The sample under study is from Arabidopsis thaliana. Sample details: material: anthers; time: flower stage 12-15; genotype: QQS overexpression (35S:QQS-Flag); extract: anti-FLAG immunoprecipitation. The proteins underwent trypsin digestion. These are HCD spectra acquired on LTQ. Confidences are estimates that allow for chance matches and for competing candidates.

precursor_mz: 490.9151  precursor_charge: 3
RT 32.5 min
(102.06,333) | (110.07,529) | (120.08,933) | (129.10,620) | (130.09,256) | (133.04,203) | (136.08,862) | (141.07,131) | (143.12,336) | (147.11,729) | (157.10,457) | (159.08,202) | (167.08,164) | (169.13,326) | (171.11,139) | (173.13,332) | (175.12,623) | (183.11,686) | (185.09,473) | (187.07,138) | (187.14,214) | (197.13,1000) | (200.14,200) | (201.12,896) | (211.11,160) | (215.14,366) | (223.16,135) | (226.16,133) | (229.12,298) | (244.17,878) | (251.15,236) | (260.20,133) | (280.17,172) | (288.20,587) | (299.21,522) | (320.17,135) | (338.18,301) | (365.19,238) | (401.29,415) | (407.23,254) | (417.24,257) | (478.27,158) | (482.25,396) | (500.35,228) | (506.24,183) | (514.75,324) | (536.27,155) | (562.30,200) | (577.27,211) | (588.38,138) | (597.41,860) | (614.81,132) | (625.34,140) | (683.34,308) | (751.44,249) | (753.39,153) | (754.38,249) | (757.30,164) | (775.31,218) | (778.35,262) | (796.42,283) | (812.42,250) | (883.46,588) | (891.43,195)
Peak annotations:
  175.12 y1+ +R
  288.20 y2+ +L
  417.24 y3+ +E
  577.27 y4+ +C(cam)
  778.35 y6+ +SN
  891.43 y7+ +L
  514.75 y8++ +H
  614.81 y10++ +SI
  506.24 y8-NH3++
  562.30 b5-H2O+
  102.06 a1+
  215.14 a2+
  110.07 Imm-H
  133.04 Imm-C(cam)
Sequence: ELSIHLSNC(cam)ELR [99%]
Formula: C61H103N19O21S
Monoisotopic mass: 1469.7297 Da
Precursor error: -4.2 ppm
Matched intensity: 20%
Cleavages seen: 8 of 11
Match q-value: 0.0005
Organism: Arabidopsis thaliana
Measured neutral mass: 1469.723 Da
Residues whose order the peaks leave open: E1-L2, S3-I4, S7-N8